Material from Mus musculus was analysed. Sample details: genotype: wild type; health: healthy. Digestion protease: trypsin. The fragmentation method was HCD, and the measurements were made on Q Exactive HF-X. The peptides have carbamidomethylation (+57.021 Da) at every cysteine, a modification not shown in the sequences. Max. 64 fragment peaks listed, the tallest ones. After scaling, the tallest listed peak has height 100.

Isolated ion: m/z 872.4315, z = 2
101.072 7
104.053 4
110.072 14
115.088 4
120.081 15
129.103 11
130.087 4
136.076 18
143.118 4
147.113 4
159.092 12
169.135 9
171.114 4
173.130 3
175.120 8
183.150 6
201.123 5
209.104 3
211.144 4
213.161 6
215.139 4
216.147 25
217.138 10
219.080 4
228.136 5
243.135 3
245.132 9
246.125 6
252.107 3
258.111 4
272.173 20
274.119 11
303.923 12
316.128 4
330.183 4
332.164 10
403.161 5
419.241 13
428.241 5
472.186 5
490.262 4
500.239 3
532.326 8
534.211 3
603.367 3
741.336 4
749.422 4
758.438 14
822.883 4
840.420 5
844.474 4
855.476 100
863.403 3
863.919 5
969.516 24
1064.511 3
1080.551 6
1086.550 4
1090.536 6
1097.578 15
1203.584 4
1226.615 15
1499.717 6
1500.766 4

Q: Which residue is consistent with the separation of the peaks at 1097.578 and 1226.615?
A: Here the gap is 129.037, a match for glutamate (E) with its residue mass of 129.043.

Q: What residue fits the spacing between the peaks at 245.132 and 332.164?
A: gap=87.032; residue=serine (S); residue mass=87.032

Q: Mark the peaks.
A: [(175.120, "y1"), (272.173, "y2"), (419.241, "y3"), (532.326, "y4"), (855.476, "y7"), (428.241, "y7++"), (969.516, "y8"), (1097.578, "y9"), (1226.615, "y10"), (1499.717, "y12"), (245.132, "b2"), (332.164, "b3"), (1080.551, "y9-NH3"), (500.239, "b4-H2O"), (217.138, "a2"), (863.919, "precursor-NH3++"), (215.139, "internal EL-CO"), (219.080, "internal MS"), (243.135, "internal EL"), (246.125, "internal SW-CO"), (258.111, "internal EQ"), (274.119, "internal SW"), (316.128, "internal WE"), (403.161, "internal SWE"), (101.072, "Imm-Q"), (104.053, "Imm-M"), (120.081, "Imm-F"), (159.092, "Imm-W")]

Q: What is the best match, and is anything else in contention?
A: LMSWEQNPPELFPR
Certainty: 0.99

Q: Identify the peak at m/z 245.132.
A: That's b2 at m/z 245.132, in other words the first 2 residues (LM), charge 1+.

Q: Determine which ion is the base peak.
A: For m/z 855.476, the assignment is y7: the last 7 residues (PPELFPR), charge 1+.

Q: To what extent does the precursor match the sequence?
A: We calculate m/z 872.4298, so the error is +2.0 ppm.